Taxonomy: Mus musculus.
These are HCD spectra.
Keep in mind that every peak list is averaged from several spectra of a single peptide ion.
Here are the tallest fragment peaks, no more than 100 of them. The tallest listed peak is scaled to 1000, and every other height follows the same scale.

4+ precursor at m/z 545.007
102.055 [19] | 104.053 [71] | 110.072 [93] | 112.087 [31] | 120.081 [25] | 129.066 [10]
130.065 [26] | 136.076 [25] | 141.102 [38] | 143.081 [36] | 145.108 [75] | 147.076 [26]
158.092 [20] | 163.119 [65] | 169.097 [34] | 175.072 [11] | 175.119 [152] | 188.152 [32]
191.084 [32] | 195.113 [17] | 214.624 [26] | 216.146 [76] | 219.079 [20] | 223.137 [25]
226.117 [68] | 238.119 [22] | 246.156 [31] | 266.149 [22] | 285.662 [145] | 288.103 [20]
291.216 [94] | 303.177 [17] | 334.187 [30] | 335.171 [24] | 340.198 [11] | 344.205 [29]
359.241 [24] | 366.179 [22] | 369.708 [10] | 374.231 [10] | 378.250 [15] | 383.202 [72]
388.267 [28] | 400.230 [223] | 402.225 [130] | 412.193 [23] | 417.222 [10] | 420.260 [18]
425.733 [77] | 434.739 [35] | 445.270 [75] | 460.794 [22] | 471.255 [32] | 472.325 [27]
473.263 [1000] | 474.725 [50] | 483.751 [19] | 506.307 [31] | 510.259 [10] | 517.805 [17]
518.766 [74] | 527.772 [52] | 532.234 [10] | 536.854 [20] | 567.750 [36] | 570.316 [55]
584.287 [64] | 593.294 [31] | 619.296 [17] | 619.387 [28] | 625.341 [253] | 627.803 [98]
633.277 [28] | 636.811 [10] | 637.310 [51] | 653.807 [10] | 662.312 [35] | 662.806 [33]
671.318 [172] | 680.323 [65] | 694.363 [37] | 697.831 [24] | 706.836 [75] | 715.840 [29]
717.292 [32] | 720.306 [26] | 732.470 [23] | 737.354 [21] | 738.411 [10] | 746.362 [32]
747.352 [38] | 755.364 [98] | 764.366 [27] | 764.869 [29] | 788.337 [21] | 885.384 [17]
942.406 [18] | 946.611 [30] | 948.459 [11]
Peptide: [iTRAQ4plex]-AWAPPASSMADRS[Phospho]PQPQR
Certainty: near certain, 99%
Modified residues: an iTRAQ 4-plex tag on the N-terminus and phosphorylation on S13
Molecular formula: C87[13C]3H142N28[15N]O30PS
Calculated mass: 2176.0007 Da
Intensity explained: 65%
Backbone bonds with an ion: 13 of 17
Residues whose order the peaks leave open: P5-A6, R12-S13, P14-Q15
Peak annotations:
175.119,y1
303.177,y2
400.230,y3
625.341,y5
474.725,y7^2
532.234,y8^2
567.750,y9^2
633.277,y10^2
720.306,y12^2
216.146,b1
402.225,b2
473.263,b3
570.316,b4
738.411,b6
158.092,y1-17
383.202,y3-17
694.363,y6-98
425.733,y7-98^2
518.766,y9-98^2
584.287,y10-98^2
627.803,y11-98^2
671.318,y12-98^2
706.836,y13-98^2
755.364,y14-98^2
188.152,a1
374.231,a2
445.270,a3
141.102,int(AP-28)
147.076,int(SS-28)
169.097,int(AP)
175.072,int(SS)
191.084,int(SM-28)
195.113,int(PP)
219.079,int(SM)
226.117,int(PQ)
266.149,int(APP)
104.053,imm(M)
112.087,imm(R-17)
145.108,whole tag